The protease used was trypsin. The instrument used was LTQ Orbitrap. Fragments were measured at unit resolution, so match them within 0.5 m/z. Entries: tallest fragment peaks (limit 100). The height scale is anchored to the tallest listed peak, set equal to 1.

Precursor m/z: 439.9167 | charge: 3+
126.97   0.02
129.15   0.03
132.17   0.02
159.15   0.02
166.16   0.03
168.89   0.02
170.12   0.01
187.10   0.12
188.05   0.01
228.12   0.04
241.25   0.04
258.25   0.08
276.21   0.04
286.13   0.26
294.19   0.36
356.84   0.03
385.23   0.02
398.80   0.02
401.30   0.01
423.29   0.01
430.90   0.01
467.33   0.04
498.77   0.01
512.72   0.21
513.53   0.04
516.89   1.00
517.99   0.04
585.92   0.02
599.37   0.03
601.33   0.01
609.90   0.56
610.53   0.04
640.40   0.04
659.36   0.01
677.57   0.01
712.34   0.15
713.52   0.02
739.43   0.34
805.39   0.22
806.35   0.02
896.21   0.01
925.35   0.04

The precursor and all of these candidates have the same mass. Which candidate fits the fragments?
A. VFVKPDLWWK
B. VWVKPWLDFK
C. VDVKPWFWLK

B. Matched ions (b and y): 3 for A, 12 for B and 2 for C.

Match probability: 99%
Peak identities: 294.19: y2; 805.39: y6; 467.33: y7²⁺; 516.89: y8²⁺; 609.90: y9²⁺; 286.13: b2; 512.72: b8²⁺; 129.15: y1-H2O; 276.21: y2-H2O; 258.25: a2; 806.35: y6 M+1